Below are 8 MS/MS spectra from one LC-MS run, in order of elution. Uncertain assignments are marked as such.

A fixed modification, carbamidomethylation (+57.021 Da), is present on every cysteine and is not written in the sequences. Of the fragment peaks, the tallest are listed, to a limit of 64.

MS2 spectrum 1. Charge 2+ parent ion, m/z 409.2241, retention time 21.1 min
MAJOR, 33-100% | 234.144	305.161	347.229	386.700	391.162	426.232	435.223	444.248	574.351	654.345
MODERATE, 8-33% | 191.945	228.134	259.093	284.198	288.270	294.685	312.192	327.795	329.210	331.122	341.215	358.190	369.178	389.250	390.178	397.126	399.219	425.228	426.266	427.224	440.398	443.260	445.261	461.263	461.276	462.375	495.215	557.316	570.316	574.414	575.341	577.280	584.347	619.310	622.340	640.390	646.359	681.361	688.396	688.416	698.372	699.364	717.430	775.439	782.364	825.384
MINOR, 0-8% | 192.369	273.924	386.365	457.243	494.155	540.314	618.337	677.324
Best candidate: ENLNLSK, 80%; or anything else, 20%
Peaks accounted for: {"234.144": "y_2", "341.215": "internal LNL", "347.229": "y_3", "443.260": "y_4-H2O", "444.248": "y_4-NH3", "461.276": "y_4", "574.351": "y_5", "688.396": "y_6"}

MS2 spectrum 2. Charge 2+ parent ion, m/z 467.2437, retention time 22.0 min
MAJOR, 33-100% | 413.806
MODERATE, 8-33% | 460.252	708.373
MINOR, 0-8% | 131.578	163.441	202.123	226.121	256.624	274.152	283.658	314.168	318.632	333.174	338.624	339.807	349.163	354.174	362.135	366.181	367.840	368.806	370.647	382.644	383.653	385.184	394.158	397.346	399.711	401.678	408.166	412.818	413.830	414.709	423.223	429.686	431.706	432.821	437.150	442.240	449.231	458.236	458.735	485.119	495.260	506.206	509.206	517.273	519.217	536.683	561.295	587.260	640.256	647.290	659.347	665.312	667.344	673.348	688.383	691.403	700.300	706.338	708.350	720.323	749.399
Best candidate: QPFTPTSR, 90%
Peaks accounted for: {"226.121": "b_2", "442.240": "y_4-H2O", "458.236": "precursor-H2O++", "458.735": "precursor-NH3++", "460.252": "y_4", "561.295": "y_5", "708.373": "y_6"}

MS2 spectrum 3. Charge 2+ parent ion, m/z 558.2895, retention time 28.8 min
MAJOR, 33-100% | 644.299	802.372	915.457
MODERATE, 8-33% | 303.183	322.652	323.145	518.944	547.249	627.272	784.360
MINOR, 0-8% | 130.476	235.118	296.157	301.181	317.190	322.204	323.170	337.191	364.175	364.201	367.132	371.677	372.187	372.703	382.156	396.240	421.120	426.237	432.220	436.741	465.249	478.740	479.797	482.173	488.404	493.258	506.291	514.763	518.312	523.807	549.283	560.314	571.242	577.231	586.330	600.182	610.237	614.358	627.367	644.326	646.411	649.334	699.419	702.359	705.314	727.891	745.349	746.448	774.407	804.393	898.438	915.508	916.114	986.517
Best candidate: SGLLTPDEQR, 50%; or SGLLTDPEQR, 20%; or anything else, 30%
Two adjacent residues could be the other way round.
Peaks accounted for (top candidate): {"303.183": "y_2", "322.652": "y_5++", "364.175": "y_6-H2O++", "432.220": "y_3", "547.249": "y_4", "549.283": "precursor-H2O++", "627.272": "y_5-NH3", "644.299": "y_5", "745.349": "y_6"}

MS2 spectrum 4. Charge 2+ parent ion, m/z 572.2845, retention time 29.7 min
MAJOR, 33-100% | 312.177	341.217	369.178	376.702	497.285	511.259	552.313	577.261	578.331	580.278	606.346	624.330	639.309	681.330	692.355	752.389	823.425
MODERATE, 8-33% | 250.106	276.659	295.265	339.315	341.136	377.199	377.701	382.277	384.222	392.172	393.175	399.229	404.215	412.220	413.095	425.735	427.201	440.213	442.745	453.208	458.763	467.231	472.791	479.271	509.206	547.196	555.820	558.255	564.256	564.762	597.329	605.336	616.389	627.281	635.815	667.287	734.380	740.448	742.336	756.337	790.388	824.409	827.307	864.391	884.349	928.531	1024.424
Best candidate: QAALPAAEAASSG, 90%
Peaks accounted for: {"250.106": "y_3", "384.222": "b_4", "392.172": "y_5", "552.313": "b_6", "605.336": "b_7-H2O", "734.380": "b_8-H2O", "742.336": "y_9-H2O", "752.389": "b_8", "823.425": "b_9"}

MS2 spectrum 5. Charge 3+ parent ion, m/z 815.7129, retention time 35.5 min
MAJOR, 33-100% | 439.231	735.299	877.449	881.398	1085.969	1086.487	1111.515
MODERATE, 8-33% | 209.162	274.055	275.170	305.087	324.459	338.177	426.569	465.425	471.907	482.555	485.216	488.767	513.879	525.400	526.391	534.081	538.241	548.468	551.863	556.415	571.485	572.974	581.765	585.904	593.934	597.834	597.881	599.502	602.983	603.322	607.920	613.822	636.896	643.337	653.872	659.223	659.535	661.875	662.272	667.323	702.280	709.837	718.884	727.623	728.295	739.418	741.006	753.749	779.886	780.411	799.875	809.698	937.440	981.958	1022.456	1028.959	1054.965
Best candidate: SHLM[Oxidation]SLYSACSSEVPHGPVDQK, 90%
Peaks accounted for: {"275.170": "y_2", "338.177": "b_3", "439.231": "y_8++", "485.216": "b_4", "488.767": "y_9++", "643.337": "y_6", "667.323": "b_6-H2O", "735.299": "b_13++", "741.006": "y_20+++", "780.411": "y_7", "809.698": "precursor-H2O+++", "877.449": "y_8", "937.440": "y_17++", "1085.969": "b_20++"}

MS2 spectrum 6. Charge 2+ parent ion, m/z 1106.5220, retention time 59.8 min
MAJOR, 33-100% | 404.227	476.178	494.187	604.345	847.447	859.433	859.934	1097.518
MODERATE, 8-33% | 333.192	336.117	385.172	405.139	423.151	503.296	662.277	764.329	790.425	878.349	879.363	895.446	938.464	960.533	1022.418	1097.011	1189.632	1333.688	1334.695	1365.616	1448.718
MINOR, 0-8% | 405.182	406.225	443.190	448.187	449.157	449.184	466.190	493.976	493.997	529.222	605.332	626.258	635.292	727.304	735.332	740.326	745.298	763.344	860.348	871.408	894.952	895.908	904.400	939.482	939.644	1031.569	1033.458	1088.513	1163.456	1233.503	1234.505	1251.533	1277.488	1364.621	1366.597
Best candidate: unidentified

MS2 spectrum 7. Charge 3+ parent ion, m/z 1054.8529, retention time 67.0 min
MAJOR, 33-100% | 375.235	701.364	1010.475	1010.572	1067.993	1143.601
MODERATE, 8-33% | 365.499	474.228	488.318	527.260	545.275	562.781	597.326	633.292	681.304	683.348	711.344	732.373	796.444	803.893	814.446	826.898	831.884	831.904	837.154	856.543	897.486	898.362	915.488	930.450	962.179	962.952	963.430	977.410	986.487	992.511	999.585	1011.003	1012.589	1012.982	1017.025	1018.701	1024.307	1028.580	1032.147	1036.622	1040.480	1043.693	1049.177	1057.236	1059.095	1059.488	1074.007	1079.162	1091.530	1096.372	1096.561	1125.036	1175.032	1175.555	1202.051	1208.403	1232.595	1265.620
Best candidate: TLCVAGVLTIDPPYGPENCSSSNEIILSR, 90%
Peaks accounted for: {"375.235": "y_3", "488.318": "y_4", "527.260": "b_5-H2O", "545.275": "b_5", "683.348": "b_7-H2O", "701.364": "b_7", "796.444": "b_8-H2O", "814.446": "b_8", "831.884": "y_15++", "897.486": "b_9-H2O", "915.488": "b_9", "1010.475": "y_18++", "1010.572": "b_10-H2O", "1028.580": "b_10", "1049.177": "precursor-NH3+++", "1059.488": "y_19-NH3++", "1067.993": "y_19++", "1143.601": "b_11", "1175.032": "y_21++", "1265.620": "y_11"}

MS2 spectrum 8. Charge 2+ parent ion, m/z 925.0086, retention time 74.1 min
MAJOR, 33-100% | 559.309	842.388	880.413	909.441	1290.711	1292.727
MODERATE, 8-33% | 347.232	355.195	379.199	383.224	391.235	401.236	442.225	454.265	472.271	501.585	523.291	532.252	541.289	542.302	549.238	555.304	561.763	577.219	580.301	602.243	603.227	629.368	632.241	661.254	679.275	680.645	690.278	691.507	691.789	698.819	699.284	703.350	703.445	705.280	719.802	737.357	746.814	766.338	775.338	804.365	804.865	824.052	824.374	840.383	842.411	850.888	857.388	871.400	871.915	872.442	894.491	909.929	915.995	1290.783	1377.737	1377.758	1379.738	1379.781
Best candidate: SLVTASPLWASFLESLK, 90%
Peaks accounted for: {"347.232": "y_3", "383.224": "b_4-H2O", "401.236": "b_4", "454.265": "b_5-H2O", "472.271": "b_5", "541.289": "b_6-H2O", "559.309": "b_6", "894.491": "y_8", "915.995": "precursor-H2O++", "1290.711": "y_11", "1377.737": "y_12"}

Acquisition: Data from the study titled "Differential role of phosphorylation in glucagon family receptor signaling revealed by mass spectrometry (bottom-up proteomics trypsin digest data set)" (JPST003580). Organism of origin: Homo sapiens. Experimental condition: strain: FreeStyle 293-F; material: cells; treatment: GIP (1-42); dose: 1 µM; time: 10 min. Cleaved with trypsin.